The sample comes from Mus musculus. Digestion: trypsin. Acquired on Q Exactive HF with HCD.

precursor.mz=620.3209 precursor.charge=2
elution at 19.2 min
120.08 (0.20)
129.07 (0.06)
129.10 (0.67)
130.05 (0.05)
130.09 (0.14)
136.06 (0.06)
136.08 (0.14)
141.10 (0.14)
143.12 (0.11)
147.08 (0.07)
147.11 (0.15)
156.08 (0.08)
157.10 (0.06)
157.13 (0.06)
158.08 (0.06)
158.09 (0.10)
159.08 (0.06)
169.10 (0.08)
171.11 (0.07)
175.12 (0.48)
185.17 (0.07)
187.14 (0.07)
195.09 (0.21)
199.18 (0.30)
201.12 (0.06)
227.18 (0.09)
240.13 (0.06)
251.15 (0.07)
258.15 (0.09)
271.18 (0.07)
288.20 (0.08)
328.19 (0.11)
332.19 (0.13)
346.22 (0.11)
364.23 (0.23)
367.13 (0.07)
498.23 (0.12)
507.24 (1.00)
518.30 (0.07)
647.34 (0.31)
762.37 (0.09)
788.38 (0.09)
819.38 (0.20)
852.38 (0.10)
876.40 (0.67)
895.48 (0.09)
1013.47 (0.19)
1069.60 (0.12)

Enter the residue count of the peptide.
The peptide has 11 residues.

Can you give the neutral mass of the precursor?
Evaluating 2 × (m/z − 1.00728) gives 1238.627 Da.

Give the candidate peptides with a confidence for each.
LIHGGN[Deamidated]EETLR, 99%

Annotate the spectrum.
[(158.09, "y1-NH3"), (175.12, "y1"), (195.09, "internal-HG"), (199.18, "a2"), (227.18, "b2"), (251.15, "internal-IH"), (271.18, "y2-NH3"), (288.20, "y2"), (346.22, "b3-H2O"), (364.23, "b3"), (367.13, "internal-HGGN[Deamidated]"), (498.23, "y9-H2O++"), (507.24, "y9++"), (518.30, "y4"), (647.34, "y5"), (762.37, "y6"), (819.38, "y7"), (876.40, "y8"), (1013.47, "y9")]

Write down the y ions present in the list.
y1, y2, y4, y5, y6, y7, y8 and y9.

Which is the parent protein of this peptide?
Carnitine O-palmitoyltransferase 2, mitochondrial (Cpt2, P52825), residues 306 to 316.

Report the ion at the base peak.
The peak at m/z 507.24 belongs to y9++, i.e. the last 9 residues (HGGNEETLR), charge 2+.